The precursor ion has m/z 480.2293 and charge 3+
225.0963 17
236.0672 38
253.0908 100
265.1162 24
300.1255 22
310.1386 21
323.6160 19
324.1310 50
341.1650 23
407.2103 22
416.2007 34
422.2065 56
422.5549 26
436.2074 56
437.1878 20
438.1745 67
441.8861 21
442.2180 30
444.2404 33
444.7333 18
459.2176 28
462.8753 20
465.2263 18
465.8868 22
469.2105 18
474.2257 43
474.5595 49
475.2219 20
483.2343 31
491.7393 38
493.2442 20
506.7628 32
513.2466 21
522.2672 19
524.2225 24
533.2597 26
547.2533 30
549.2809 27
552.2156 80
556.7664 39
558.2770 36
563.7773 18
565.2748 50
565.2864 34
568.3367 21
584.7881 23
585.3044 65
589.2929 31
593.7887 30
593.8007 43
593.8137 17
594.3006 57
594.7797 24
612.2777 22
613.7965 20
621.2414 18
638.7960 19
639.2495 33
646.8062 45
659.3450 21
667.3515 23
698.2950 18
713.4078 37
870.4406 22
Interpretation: DHANNSSKKFYQ
Conf.: 99%
Molecular formula: C62H91N19O21 | Theoretical neutral mass: 1437.6637 Da | Precursor mass error: +1.7 ppm | Intensity explained: 54% | Bonds covered: 11 of 11 | Organism: Mus musculus | Precursor neutral mass: 1437.666 Da | Order not shown by the fragments: none
Ion assignments:
225.10 a2
253.09 b2
310.14 y2
324.13 b3
437.19 int(HANN)
438.17 b4
441.89 y11^3
442.22 y11^3 M+1
444.24 y7^2
474.23 precursor-H2O^3
474.56 precursor-NH3^3
491.74 b9^2
524.22 a5
549.28 y9-H2O^2
552.22 b5
556.77 b10-NH3^2
558.28 y9^2
565.27 b10^2
584.79 y10-H2O^2
585.30 y4
593.80 y10^2
594.30 y10^2 M+1
621.24 b6-H2O
639.25 b6
646.81 b11^2
713.41 y5
870.44 y7-NH3

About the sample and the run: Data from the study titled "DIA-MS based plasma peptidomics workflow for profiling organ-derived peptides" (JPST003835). Organism of origin: Mus musculus. Conditions of this sample: material: cerebellum; extract: endogenous peptide extract. Digestion: none; peptides measured without protease treatment. Acquisition instrument: timsTOF HT.